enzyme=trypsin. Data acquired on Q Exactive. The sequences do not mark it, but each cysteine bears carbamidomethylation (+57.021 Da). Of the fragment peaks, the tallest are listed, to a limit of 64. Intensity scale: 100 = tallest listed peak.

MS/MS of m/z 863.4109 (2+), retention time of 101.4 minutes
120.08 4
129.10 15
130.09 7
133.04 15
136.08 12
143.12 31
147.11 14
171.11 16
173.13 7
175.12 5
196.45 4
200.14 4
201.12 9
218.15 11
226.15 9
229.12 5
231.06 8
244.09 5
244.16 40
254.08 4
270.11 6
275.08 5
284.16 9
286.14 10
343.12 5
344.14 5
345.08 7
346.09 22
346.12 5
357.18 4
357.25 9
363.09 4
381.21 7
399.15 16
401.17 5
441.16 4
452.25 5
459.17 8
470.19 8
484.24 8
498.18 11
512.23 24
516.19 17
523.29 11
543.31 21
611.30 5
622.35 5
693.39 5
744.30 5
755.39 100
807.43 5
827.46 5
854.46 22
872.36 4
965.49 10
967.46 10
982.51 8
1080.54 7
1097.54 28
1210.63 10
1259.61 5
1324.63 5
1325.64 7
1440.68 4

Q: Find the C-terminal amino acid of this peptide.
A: That is lysine (K).

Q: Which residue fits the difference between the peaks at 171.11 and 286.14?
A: The gap is 115.03, which matches aspartate (D), residue mass 115.03.

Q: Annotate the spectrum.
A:
147.11 y1 +K
244.16 y2 +P
357.25 y3 +L
543.31 y5 +GE
755.39 y7 +PD
854.46 y8 +V
982.51 y9 +Q
1097.54 y10 +D
1210.63 y11 +L
1325.64 y12 +D
1440.68 y13 +D
171.11 b2 +GI
286.14 b3 +D
401.17 b4 +D
516.19 b5 +D
744.30 b7 +LD
872.36 b8 +Q
129.10 y1-H2O
130.09 y1-NH3
226.15 y2-H2O
965.49 y9-NH3
498.18 b5-H2O
143.12 a2
201.12 int ID-CO
229.12 int ID
231.06 int DD
244.09 int DQ
270.11 int PDG
344.14 int IDD
346.09 int DDD
357.18 int LDQ
399.15 int PDGE
459.17 int IDDD
512.23 int PDGEL

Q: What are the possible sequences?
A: GIDDDLDQVPDGELPK (confidence 0.99)

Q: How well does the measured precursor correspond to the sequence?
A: Against the calculated m/z of 863.4125, the error is -1.9 ppm.

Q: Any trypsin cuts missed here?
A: No.